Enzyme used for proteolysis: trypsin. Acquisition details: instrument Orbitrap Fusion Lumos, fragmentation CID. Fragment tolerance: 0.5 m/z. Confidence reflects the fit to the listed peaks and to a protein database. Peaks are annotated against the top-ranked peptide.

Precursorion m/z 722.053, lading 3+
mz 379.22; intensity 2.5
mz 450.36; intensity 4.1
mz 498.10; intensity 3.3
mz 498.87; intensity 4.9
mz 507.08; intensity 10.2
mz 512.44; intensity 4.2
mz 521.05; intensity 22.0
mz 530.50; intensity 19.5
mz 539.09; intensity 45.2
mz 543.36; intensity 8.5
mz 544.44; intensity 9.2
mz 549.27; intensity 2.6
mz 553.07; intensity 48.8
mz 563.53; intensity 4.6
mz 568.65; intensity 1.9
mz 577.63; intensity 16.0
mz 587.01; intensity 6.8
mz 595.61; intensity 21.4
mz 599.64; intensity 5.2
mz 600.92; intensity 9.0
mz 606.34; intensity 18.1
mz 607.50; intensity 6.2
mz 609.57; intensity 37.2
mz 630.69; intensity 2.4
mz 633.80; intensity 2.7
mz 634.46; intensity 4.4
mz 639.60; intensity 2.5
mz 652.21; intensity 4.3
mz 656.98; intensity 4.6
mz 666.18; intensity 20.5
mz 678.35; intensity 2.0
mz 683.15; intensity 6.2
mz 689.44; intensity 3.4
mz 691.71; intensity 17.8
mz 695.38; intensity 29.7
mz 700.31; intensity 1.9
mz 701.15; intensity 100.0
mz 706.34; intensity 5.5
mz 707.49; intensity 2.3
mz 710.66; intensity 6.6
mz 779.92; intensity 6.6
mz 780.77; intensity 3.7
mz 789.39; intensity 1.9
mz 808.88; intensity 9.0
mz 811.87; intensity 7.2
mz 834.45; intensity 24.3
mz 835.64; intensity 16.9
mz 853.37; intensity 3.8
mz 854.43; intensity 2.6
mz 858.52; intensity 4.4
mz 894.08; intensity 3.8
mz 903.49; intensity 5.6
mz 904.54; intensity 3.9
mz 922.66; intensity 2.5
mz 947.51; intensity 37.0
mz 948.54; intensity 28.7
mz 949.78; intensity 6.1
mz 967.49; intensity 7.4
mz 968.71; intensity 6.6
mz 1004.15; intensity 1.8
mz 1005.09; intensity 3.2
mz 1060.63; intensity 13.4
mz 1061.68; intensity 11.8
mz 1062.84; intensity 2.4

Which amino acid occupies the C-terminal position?
Arginine, R.

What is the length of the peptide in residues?
17 residues long.

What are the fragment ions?
379.22 (y3), 450.36 (y4), 543.36 (b3), 549.27 (y5), 553.07 (b7^2), 606.34 (y6), 607.50 (y6 13C), 609.57 (b8^2), 666.18 (b9^2), 706.34 (b4), 707.49 (b4 13C), 779.92 (b11^2), 808.88 (b12^2), 834.45 (y8), 835.64 (y8 13C), 853.37 (b5), 854.43 (b5 13C), 947.51 (y9), 948.54 (y9 13C), 967.49 (b6), 1060.63 (y10)

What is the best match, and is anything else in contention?
(tmt)-IAEYM(ox)NHLIDIGVAGFR
Reliability: 99%
Lower-ranked matches: none found

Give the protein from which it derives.
Pancreatic alpha-amylase (AMY2A, P04746), residues 194 to 210 (shared; other genes: 2).

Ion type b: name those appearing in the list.
b3, b4, b5, b6, b7, b8, b9, b11 and b12.

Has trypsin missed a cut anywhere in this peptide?
Missed sites: 0.

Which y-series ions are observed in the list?
y3, y4, y5, y6, y8, y9 and y10.